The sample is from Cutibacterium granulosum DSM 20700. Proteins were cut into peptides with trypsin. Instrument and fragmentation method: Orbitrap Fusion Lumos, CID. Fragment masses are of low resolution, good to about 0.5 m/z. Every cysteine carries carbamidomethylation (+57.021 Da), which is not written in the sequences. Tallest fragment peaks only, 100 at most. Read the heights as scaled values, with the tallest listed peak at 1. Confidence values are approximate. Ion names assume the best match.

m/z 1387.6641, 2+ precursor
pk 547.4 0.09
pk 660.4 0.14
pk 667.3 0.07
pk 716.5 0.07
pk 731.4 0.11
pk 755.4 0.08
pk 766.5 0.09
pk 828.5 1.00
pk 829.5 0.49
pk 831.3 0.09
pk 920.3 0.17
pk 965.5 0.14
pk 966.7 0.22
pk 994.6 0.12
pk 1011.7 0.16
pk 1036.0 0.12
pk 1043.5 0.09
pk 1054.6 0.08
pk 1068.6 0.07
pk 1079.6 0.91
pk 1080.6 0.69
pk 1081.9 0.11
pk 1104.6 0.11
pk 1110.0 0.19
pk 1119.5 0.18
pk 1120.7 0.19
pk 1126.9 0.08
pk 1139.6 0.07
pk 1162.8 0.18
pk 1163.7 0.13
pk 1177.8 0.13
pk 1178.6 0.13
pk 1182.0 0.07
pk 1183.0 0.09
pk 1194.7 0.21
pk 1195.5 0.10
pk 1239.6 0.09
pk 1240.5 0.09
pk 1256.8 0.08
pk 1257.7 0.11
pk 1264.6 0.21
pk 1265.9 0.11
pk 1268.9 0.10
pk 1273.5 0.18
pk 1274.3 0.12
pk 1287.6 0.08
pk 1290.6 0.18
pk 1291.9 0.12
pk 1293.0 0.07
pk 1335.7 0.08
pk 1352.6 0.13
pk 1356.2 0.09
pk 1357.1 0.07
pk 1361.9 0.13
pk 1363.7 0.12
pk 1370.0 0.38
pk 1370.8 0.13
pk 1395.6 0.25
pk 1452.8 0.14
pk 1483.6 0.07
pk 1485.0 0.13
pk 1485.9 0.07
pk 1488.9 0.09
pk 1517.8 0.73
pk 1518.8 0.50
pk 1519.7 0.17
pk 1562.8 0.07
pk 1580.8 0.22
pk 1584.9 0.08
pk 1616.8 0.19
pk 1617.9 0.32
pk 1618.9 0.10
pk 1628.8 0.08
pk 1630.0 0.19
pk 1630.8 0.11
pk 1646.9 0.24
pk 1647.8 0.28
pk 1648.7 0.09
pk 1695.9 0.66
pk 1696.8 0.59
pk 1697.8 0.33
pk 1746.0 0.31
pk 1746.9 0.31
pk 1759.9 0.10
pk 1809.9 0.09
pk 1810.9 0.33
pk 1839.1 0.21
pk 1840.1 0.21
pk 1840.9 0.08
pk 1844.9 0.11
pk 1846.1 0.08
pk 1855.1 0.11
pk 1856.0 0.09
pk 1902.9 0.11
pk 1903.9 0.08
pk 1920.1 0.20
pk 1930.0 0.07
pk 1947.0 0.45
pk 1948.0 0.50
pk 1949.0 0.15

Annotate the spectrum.
828.5 → y8
1079.6 → y10
1517.8 → y14
1080.6 → y10 isotope
1695.9 → b16
1696.8 → b16 isotope
1948.0 → b18 isotope
1518.8 → y14 isotope
829.5 → y8 isotope
1947.0 → b18
1746.0 → y16
1746.9 → y16 isotope
1647.8 → y15 isotope
1646.9 → y15
1580.8 → b15
1194.7 → y11
660.4 → y6
1363.7 → y13-17
1257.7 → b12
731.4 → y7
1844.9 → y17
1195.5 → y11 isotope
1239.6 → b12-18
1240.5 → b12-18 isotope
547.4 → y5
1809.9 → b17
755.4 → a8
1628.8 → y15-18
1562.8 → b15-18
1930.0 → b18-17

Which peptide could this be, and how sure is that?
TFYSIGGGFVVEHGEDNHPAIVADSR
Assignment confidence: 99%

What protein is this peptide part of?
L-serine dehydratase (H641_08722, U1EUG2), residues 153 to 178.

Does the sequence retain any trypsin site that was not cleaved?
It has none.